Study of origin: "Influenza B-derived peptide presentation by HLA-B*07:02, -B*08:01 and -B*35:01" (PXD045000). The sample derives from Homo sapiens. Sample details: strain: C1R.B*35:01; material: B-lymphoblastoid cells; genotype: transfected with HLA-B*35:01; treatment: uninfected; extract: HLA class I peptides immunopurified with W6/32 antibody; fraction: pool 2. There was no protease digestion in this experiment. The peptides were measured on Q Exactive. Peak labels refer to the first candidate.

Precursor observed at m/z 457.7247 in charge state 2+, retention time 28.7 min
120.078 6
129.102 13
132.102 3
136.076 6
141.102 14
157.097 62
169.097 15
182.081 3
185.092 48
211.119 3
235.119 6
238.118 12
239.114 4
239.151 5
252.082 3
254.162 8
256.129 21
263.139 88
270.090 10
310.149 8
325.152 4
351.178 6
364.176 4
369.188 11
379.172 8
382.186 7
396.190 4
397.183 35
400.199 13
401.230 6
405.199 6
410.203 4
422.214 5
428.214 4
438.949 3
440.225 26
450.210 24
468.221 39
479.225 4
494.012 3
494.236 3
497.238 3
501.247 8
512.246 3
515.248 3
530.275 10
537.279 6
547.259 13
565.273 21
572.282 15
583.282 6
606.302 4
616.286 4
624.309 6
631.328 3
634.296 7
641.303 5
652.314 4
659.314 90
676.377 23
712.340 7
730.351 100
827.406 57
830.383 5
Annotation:
- y2, 263.139
- y3, 400.199
- y4, 501.247
- y5, 572.282
- y6, 659.314
- y7, 730.351
- y8, 827.406
- b2, 185.092
- b3, 256.129
- b6, 515.248
- y3-H2O, 382.186
- y6-H2O, 641.303
- y7-H2O, 712.340
- y8-H2O^2, 405.199
- b3-H2O, 238.118
- b4-H2O, 325.152
- b5-H2O, 396.190
- b6-H2O, 497.238
- b7-H2O, 634.296
- a2, 157.097
- internal PA-CO, 141.102
- internal PA, 169.097
- internal TH-CO, 211.119
- internal HP, 235.119
- internal TH, 239.114
- internal ATH, 310.149
- internal SATH, 397.183
- internal PASAT, 428.214
- internal PASATH, 565.273
- Imm-F, 120.078
Possible identities:
  SPASATHPF (99%)
Elemental formula: C41H59N11O13
Share of listed intensity explained: 70%
Backbone bonds with an ion: 7 of 8
Order taken from the database: P8-F9